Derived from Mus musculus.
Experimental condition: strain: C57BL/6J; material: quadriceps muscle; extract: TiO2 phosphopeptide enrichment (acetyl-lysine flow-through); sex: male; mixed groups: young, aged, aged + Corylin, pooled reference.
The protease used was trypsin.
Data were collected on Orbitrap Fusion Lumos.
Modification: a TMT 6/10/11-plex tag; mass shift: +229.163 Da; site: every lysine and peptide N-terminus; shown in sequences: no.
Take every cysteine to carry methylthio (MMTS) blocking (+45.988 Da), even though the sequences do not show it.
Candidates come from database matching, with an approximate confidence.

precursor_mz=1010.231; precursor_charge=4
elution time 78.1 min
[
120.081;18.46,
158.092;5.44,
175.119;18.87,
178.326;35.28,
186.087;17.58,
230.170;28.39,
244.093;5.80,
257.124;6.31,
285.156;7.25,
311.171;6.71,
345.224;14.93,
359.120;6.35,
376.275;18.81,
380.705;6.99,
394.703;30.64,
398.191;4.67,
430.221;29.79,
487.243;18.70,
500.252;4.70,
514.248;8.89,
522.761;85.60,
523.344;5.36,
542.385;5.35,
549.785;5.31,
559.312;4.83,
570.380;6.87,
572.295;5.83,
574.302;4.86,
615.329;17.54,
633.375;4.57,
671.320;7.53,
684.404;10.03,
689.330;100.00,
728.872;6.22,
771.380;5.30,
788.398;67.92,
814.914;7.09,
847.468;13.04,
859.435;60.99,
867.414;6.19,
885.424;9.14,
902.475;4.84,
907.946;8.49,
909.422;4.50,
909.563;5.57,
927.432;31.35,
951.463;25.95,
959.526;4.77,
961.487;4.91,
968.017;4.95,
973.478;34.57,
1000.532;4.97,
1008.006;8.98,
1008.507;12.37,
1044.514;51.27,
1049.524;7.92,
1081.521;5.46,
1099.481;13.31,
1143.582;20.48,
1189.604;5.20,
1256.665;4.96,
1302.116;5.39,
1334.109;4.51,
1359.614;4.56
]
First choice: AEGSDVANAVLDGADCIM[+15.9949]LSGETAKGDY[+79.9663]PLEAVR
Estimated confidence: 99%
Modifications: oxidation on M18 and phosphorylation on Y28; Formula: C161[13C]8H276N41[15N]2O62PS3; Calculated mass: 4036.8875 Da; Explained intensity: 60%; Backbone bonds with an ion: 20 of 33; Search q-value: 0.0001; Protein: Pyruvate kinase PKM (Pkm, P52480); Protein positions: 343-376; Organism: Mus musculus; Stretches of unproven order: A1-S4, G13-I17, G21-E22, T23-A24, G26-D27, P29-E31, A32-V33
Explained peaks: {"158.092": "y1-NH3", "175.119": "y1", "186.087": "int(AN)", "230.170": "cleaved tag", "244.093": "int(DGA)", "257.124": "int(ANA)", "285.156": "int(VAN)", "345.224": "y3", "359.120": "int(DGAD)", "574.302": "b4", "671.320": "b5-H2O", "684.404": "y6", "689.330": "b5", "728.872": "y10^2", "788.398": "b6", "814.914": "y12^2", "859.435": "b7", "907.946": "y14^2", "909.422": "y7-H2O", "927.432": "y7", "951.463": "y15^2", "973.478": "b8", "1008.006": "y16^2", "1008.507": "y16^2+i", "1044.514": "b9", "1049.524": "y17-CH4SO^2", "1081.521": "y17^2", "1099.481": "y9", "1143.582": "b10", "1256.665": "b11", "1334.109": "y22^2"}